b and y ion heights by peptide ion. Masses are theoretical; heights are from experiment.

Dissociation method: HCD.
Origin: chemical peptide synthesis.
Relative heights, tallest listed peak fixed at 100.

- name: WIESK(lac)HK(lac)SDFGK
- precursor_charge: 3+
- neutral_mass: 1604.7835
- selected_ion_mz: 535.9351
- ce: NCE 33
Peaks
moz=147.11, relInt=30.03, label=y1+
moz=204.13, relInt=64.06, label=y2+
moz=300.17, relInt=10.26, label=b2+
moz=351.20, relInt=100.00, label=y3+
moz=377.19, relInt=2.25, label=y6++
moz=429.21, relInt=2.68, label=b3+
moz=445.72, relInt=25.20, label=y7++
moz=466.23, relInt=14.27, label=y4+
moz=527.27, relInt=2.06, label=b7++
moz=545.78, relInt=24.55, label=y8++
moz=553.26, relInt=48.05, label=y5+
moz=589.30, relInt=53.08, label=y9++
moz=653.82, relInt=81.40, label=y10++
moz=710.36, relInt=80.62, label=y11++
moz=716.36, relInt=3.98, label=b5+
moz=730.35, relInt=2.17, label=b11++
moz=753.38, relInt=57.37, label=y6+
moz=853.42, relInt=3.95, label=b6+
moz=890.44, relInt=62.35, label=y7+
moz=1090.55, relInt=8.54, label=y8+
moz=1177.58, relInt=22.50, label=y9+
moz=1306.63, relInt=4.39, label=y10+
END

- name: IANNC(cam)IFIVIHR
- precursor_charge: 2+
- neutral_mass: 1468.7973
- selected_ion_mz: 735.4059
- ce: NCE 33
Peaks
moz=175.12, relInt=100.00, label=y1+
moz=185.13, relInt=16.27, label=b2+
moz=299.17, relInt=11.68, label=b3+
moz=312.18, relInt=48.73, label=y2+
moz=425.26, relInt=38.28, label=y3+
moz=524.33, relInt=40.33, label=y4+
moz=637.41, relInt=27.73, label=y5+
moz=784.48, relInt=74.37, label=y6+
moz=897.57, relInt=31.84, label=y7+
moz=1057.60, relInt=20.94, label=y8+
END

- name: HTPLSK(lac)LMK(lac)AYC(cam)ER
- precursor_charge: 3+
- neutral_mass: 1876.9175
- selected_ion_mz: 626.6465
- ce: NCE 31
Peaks
moz=175.12, relInt=58.35, label=y1+
moz=239.11, relInt=100.00, label=b2+
moz=304.16, relInt=25.73, label=y2+
moz=336.17, relInt=2.82, label=b3+
moz=368.70, relInt=12.17, label=b6++
moz=425.25, relInt=8.43, label=b7++
moz=449.25, relInt=47.71, label=b4+
moz=590.82, relInt=5.68, label=b9++
moz=626.34, relInt=33.33, label=b10++
moz=736.40, relInt=92.29, label=b6+
moz=849.48, relInt=87.74, label=b7+
moz=980.52, relInt=57.32, label=b8+
moz=1180.64, relInt=2.62, label=b9+
moz=1251.68, relInt=7.95, label=b10+
END

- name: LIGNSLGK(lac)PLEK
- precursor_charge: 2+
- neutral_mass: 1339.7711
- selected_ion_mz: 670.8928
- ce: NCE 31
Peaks
moz=147.11, relInt=35.18, label=y1+
moz=227.18, relInt=36.96, label=b2+
moz=276.16, relInt=7.56, label=y2+
moz=284.20, relInt=17.79, label=b3+
moz=389.24, relInt=4.32, label=y3+
moz=398.24, relInt=36.91, label=b4+
moz=428.25, relInt=4.57, label=b8++
moz=428.76, relInt=0.50, label=y7++
moz=485.27, relInt=6.22, label=b5+
moz=486.29, relInt=100.00, label=y4+
moz=529.30, relInt=0.36, label=y9++
moz=597.84, relInt=1.58, label=b11++
moz=614.35, relInt=5.96, label=y11++
moz=686.41, relInt=16.02, label=y5+
moz=743.43, relInt=52.10, label=y6+
moz=856.51, relInt=24.87, label=y7+
moz=943.55, relInt=19.31, label=y8+
moz=952.55, relInt=0.78, label=b9+
moz=1057.59, relInt=8.09, label=y9+
moz=1114.61, relInt=67.92, label=y10+
moz=1227.69, relInt=1.72, label=y11+
END